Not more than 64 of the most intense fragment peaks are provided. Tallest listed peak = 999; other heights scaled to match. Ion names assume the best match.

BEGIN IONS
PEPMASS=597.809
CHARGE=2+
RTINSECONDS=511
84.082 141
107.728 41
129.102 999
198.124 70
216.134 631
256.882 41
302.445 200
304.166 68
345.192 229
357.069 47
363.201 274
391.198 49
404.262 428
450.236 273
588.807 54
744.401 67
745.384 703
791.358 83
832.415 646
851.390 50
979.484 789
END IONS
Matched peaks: 404.26 (y3), 745.38 (y6), 832.42 (y7), 979.48 (y8), 216.13 (b2), 363.20 (b3), 450.24 (b4), 791.36 (b7), 129.10 (y1-H2O), 198.12 (b2-H2O), 345.19 (b3-H2O), 588.81 (parent-H2O++), 84.08 (Imm-K-NH3)
Putative peptide: SKFSPEN[+0.9840]TRK [90%]
Modified residues: deamidation on N7 | Monoisotopic mass: 1193.6041 Da | Intensity explained: 90% | Backbone bonds with an ion: 4 of 9 | Precursor neutral mass: 1193.603 Da | Residues whose order the peaks leave open: S1-K2, P5-N7, T8-K10

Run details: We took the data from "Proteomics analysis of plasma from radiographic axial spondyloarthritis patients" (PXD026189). The sample derives from Homo sapiens. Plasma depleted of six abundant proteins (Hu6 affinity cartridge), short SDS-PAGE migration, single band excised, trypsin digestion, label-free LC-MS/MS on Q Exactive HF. Recorded for this sample: material: depleted plasma; treatment: adalimumab; clinical group: axial spondyloarthritis, non-responder. The peptides come from proteins digested with trypsin. Tandem mass spectra were obtained on Q Exactive HF.